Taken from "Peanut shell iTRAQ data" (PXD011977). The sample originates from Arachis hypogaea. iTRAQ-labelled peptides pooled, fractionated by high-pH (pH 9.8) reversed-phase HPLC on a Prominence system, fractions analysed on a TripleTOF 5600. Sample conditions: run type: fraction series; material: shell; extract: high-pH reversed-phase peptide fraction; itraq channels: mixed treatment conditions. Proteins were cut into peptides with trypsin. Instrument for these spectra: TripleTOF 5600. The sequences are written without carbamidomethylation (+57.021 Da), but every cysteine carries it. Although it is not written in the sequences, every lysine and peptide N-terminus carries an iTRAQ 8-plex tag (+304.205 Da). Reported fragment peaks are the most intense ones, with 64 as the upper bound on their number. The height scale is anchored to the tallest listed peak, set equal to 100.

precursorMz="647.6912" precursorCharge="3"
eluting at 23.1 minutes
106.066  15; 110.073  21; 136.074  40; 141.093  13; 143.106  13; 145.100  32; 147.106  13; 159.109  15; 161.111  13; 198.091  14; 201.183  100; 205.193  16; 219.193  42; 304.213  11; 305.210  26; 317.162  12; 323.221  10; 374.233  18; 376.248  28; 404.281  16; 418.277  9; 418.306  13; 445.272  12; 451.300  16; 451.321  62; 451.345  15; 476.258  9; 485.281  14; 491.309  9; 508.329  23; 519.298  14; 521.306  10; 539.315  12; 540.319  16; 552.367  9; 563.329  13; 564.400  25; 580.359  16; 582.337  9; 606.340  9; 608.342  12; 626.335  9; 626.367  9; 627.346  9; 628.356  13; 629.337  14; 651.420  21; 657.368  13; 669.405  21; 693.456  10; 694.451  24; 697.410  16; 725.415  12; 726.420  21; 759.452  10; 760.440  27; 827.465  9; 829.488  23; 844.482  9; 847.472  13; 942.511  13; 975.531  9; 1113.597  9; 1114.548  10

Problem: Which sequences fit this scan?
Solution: INDISQSEVSLK
Confidence: 0.99

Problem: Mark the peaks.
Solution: 305.210: tag ion; 418.306: b1; 451.321: y1; 539.315: y7-NH3^2+; 564.400: y2; 582.337: y8-H2O^2+; 629.337: b3-H2O; 651.420: y3; 760.440: b4; 829.488: b5-H2O; 847.472: b5; 975.531: b6

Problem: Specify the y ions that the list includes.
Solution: y1, y2 and y3.

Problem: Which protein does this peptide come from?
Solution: Uncharacterized protein (Ahy_A06g028755, A0A445CRR2), residues 1417 to 1428 (other genes whose proteins hold it: 1).

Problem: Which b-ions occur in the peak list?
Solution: b1, b4, b5 and b6.

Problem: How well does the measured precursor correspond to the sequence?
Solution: The deviation from the calculated m/z of 647.7086 is -26.9 ppm.